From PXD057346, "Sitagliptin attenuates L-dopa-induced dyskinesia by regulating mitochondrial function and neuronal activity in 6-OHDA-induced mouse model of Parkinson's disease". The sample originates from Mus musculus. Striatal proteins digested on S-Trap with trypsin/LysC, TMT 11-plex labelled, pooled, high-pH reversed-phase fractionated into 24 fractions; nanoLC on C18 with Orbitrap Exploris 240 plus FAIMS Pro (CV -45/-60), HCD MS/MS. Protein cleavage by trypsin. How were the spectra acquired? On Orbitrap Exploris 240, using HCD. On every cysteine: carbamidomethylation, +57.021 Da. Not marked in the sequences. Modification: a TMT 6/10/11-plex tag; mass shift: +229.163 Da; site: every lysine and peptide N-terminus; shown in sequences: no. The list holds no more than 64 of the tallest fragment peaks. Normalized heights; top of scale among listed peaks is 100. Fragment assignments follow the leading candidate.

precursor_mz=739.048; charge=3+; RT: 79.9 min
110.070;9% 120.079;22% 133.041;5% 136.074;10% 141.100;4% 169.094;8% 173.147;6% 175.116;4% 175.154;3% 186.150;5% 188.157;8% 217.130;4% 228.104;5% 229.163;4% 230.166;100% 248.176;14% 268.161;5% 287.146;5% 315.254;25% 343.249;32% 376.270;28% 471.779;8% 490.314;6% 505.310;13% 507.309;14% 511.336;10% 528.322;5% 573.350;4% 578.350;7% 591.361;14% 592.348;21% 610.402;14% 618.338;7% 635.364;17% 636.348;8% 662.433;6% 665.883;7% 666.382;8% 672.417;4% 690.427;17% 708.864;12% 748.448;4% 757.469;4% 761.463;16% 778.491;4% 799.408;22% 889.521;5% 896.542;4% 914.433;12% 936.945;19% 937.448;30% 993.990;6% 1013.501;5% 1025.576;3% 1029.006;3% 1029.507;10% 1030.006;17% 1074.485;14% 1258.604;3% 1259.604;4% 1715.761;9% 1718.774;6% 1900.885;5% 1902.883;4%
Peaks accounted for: 376.270 y1 +K, 505.310 y2 +E, 636.348 y3 +M, 799.408 y4 +Y, 914.433 y5 +D, 1013.501 y6 +V, 936.945 y13++, 343.249 b1 +L, 511.336 b3 +PA, 610.402 b4 +V, 757.469 b5 +F, 708.864 b10++, 618.338 y3-H2O, 896.542 b6-NH3, 1025.576 b7-NH3, 315.254 a1, 268.161 internal PAV, 120.079 imm F, 133.041 imm C(cam), 136.074 imm Y, 230.166 cleaved tag, 937.448 y13++ isotope
Call: LPAVFRECVDYMEK (very high)
Mods: only the fixed ones
Theoretical neutral mass: 2214.1583 Da
Matched intensity: 55%
Cleavages seen: 10 of 13
Measured neutral mass: 2214.122 Da
Order taken from the database: P2-A3, R6-C8